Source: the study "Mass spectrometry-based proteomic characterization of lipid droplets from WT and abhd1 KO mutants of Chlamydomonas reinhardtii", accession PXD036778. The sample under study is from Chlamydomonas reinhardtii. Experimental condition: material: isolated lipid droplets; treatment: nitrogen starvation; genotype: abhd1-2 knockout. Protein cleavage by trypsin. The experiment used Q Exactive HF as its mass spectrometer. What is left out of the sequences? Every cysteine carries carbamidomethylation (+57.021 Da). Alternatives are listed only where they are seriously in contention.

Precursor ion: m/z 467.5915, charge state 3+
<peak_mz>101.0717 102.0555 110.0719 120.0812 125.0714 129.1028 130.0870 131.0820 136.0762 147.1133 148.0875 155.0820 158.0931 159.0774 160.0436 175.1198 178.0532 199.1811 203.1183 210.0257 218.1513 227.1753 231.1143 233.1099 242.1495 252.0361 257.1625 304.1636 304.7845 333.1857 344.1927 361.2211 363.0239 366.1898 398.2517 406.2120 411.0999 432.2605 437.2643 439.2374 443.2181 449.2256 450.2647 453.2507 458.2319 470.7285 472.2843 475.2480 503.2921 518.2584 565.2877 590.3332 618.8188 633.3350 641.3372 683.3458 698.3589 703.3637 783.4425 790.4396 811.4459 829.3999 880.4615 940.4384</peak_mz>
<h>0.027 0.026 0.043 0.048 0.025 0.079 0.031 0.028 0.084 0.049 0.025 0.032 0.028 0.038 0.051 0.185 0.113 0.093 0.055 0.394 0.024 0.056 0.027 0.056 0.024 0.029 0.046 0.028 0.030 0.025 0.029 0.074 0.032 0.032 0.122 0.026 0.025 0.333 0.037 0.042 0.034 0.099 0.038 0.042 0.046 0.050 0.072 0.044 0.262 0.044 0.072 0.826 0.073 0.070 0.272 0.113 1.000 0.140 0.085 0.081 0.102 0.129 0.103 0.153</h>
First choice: RQLQDGLSAASVR (prob. 0.99)
Modifications: none
Monoisotopic mass: 1399.7532 Da
Precursor mass error: -0.4 ppm
Matched intensity: 54%
Source protein: Putative sphingomylinase (SM, Q0ZAI8)
Location: 407-419
Organism: Chlamydomonas reinhardtii
Neutral mass: 1399.753 Da
Residues the ladder does not order: R1-L3, Q4-D5, S11-V12
Peak assignments: {"y1": 175.1198, "y3": 361.2211, "y4": 432.2605, "y5": 503.2921, "y6": 590.3332, "b3": 398.2517, "b5": 641.3372, "b6": 698.3589, "b7": 811.4459, "y1-17": 158.0931, "y2-17": 257.1625, "y3-17": 344.1927, "b8-18": 880.4615, "int SA-28": 131.0820, "int SA": 159.0774, "int QL": 242.1495, "imm Q": 101.0717}